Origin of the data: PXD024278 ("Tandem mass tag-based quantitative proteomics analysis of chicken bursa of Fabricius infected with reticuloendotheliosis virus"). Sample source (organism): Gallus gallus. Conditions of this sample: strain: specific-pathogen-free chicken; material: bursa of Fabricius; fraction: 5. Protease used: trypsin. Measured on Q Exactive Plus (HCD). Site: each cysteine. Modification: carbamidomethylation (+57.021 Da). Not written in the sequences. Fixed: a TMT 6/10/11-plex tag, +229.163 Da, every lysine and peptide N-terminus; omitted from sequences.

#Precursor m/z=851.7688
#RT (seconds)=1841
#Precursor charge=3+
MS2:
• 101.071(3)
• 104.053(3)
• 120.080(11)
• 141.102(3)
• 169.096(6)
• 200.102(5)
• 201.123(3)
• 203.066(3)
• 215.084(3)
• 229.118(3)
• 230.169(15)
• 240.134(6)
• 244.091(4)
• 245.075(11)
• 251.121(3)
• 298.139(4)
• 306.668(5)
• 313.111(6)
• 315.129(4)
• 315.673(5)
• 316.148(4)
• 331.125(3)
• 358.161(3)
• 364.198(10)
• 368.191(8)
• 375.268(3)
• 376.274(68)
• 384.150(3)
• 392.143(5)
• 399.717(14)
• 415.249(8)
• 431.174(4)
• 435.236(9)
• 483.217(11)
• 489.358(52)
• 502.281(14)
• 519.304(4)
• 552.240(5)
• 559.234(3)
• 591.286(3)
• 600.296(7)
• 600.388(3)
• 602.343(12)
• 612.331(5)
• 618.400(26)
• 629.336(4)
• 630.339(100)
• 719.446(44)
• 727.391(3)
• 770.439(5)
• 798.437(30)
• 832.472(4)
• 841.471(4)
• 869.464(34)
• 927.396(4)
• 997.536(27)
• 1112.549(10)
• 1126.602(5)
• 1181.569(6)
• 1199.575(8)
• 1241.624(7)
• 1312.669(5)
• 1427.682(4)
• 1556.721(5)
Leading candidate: GQSQPAAQDSLDEFMTEIK - 0.99
Calculated mass: 2552.2834 Da
Backbone bonds with an ion: 14 of 18
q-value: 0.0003
Source protein: Solute carrier family 4 member 1 adaptor protein (SLC4A1AP, A0A8V0ZCH4)
Position in protein: 420-438
Protein's organism: Gallus gallus
Measured neutral mass: 2552.285 Da
Order taken from the database: G1-Q2, Q8-D9, F14-M15
Assignments:
  630.339 b4
  376.274 y1
  489.358 y2
  719.446 y4
  869.464 b7
  618.400 y3
  230.169 cleaved tag
  502.281 b3
  602.343 a4
  245.075 int(DE)
  483.217 int(PAAQD)
  120.080 imm(F)
  1112.549 b9
  415.249 b2
  368.191 int(QPAA)
  1199.575 b10
  1241.624 y8
  169.096 int(PA)
  1181.569 b10-18
  313.111 int(QDS-18)
  240.134 int(PAA)
  612.331 b4-18
  392.143 int(DEF)
  1126.602 y7
  200.102 int(AQ)
  1556.721 b13
  1312.669 b11
  244.091 int(QD)
  1427.682 b12
  315.129 int(AQD)
  316.148 int(DSL)
  431.174 int(DSLD)
  841.471 a7
  832.472 y5-18
  298.139 int(DSL-18)
  331.125 int(QDS)
  203.066 int(DS)
  141.102 int(PA-28)
  600.388 y3-18
  104.053 imm(M)
  229.118 int(LD)
  101.071 imm(Q)
  201.123 int(SL)
  727.391 b5
  358.161 int(LDE)